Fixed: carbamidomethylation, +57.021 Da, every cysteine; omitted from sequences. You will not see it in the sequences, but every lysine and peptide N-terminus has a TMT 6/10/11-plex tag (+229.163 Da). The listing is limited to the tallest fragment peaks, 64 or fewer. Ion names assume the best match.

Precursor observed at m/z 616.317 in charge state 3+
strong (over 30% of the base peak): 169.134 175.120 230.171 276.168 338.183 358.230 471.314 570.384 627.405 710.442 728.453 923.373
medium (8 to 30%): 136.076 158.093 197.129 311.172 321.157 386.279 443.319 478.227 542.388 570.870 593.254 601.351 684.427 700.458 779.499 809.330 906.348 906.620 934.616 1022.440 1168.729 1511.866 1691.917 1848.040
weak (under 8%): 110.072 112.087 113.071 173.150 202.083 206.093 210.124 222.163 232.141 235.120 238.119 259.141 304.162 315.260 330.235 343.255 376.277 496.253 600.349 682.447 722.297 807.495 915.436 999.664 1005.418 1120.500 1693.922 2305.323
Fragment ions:
- 175.120: y1 +R
- 276.168: y2 +T
- 478.227: y4 +SD
- 593.254: y5 +D
- 722.297: y6 +E
- 809.330: y7 +S
- 923.373: y8 +N
- 1022.440: y9 +V
- 358.230: b1 +Q
- 471.314: b2 +I
- 570.384: b3 +V
- 627.405: b4 +G
- 728.453: b5 +T
- 158.093: y1-NH3
- 259.141: y2-NH3
- 906.348: y8-NH3
- 1005.418: y9-NH3
- 710.442: b5-H2O
- 807.495: b6-H2O
- 330.235: a1
- 443.319: a2
- 542.388: a3
- 700.458: a5
- 169.134: int. PV-CO
- 197.129: int. PV
- 202.083: int. NS
- 311.172: int. PVN
- 112.087: imm(R-NH3)
- 230.171: tag ion
Proposed sequence: QIVGTPVNSEDSDTR, 99%
Elemental formula: C73[13C]4H128N21[15N]O30
Intensity explained: 67%
Bond coverage: 13 of 14
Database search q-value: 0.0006
Neutral mass: 1845.929 Da
Residues the ladder does not order: S12-D13

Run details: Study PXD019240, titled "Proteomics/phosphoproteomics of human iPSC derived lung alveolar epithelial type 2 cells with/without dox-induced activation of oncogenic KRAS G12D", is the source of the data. Sample origin: Homo sapiens. Proteins were cut into peptides with trypsin. Data were collected on Q Exactive HF-X. These are deconvoluted peaks, so an ion of higher charge, the precursor included, can appear at its 1+ m/z.